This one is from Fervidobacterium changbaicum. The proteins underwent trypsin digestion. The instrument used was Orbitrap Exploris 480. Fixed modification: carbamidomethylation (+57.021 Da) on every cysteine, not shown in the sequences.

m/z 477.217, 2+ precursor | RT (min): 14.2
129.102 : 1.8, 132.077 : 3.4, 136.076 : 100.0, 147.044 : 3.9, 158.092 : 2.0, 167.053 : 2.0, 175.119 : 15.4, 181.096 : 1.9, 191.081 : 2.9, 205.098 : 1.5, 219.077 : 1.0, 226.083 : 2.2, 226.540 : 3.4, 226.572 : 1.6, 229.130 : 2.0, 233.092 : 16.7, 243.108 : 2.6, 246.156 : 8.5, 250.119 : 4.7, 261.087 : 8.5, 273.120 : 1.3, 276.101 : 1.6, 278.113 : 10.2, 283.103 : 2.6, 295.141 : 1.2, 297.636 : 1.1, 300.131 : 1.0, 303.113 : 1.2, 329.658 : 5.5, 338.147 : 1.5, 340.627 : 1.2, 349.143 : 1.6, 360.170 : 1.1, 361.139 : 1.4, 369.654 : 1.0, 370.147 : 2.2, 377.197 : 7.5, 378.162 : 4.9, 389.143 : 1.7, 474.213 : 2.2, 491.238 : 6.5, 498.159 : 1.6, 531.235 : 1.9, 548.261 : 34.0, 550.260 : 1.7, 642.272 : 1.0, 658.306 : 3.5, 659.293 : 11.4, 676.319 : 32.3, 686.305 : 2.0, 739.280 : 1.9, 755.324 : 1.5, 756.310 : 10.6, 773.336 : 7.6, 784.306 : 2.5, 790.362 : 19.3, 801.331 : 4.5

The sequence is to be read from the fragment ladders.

Precursor: m/z 477.217; charge: 2+; neutral mass: 952.419 Da.

y ladder from the C-terminus, baseline water + proton = 19.018:
y1 175.119: +156.101 = R
y2 246.156: +71.037 = A
y3 377.197: +131.041 = M
y4 491.238: +114.041 = N
y5 548.261: +57.023 = G
y6 676.319: +128.058 = Q
y7 790.362: +114.043 = N
Intact peptide (MH+) less the final y ion: 163.06 = Y

The sequence assigned to this spectrum is YNQGNMAR, and its computed mass is 952.418 Da.

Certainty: secure
Marked peaks:
175.119 y1
246.156 y2
377.197 y3
491.238 y4
548.261 y5
676.319 y6
790.362 y7
278.113 b2
158.092 y1-NH3
229.130 y2-NH3
360.170 y3-NH3
474.213 y4-NH3
531.235 y5-NH3
659.293 y6-NH3
773.336 y7-NH3
261.087 b2-NH3
389.143 b3-NH3
250.119 a2
243.108 internal-NQ
300.131 internal-NQG
303.113 internal-GNM
136.076 imm. Y